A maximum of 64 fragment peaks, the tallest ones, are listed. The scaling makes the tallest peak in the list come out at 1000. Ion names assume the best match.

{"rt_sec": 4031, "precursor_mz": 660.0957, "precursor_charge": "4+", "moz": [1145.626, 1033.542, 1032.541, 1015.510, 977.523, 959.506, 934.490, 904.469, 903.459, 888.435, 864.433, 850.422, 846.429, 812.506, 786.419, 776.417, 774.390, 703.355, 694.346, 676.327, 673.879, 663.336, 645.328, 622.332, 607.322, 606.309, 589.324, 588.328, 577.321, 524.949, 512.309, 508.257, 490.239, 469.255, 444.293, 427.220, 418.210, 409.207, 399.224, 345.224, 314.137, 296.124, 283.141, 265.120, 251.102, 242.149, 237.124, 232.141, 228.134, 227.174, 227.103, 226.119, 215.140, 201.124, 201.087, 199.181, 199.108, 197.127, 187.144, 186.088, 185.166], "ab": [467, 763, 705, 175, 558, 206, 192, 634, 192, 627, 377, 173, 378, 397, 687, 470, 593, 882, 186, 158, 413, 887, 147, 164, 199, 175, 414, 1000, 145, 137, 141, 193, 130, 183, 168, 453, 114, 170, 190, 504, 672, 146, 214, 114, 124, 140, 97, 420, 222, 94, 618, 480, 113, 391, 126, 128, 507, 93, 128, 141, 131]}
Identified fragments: {"469.255": "y3 +FFR", "606.309": "y4 +H", "663.336": "y5 +G", "776.417": "y6 +L", "904.469": "y7 +Q", "1032.541": "y8 +Q", "1145.626": "y9 +I", "786.419": "y13(2+)", "846.429": "b7", "903.459": "b8 +G", "1015.510": "y8-NH3", "508.257": "y8-NH3(2+)", "201.124": "a2", "283.141": "internal-PQG", "296.124": "internal-PES-H2O", "314.137": "internal-PES", "427.220": "internal-PESL", "1033.542": "y8 M+1"}
Putative IDs:
- LDKTYPQGYPESLIQQLGHFFR | strong
PTMs: none
Molecular formula: C123H181N31O34
Monoisotopic mass: 2636.3387 Da
Backbone bonds with an ion: 10 of 21
Protein match: Mesothelin (Msln, Q61468)
Position in protein: 358-379
Species: Mus musculus
Measured neutral mass: 2636.354 Da
Residues the ladder does not order: L1-Q7, P10-L13, F20-R22

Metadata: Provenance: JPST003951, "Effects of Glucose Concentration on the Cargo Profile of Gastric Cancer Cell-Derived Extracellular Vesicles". The biological source of the sample is Mus musculus. Recorded for this sample: strain: GAN-KP gastric cancer cells; material: extracellular vesicles from conditioned medium. Protease: trypsin. These spectra were measured on Q Exactive.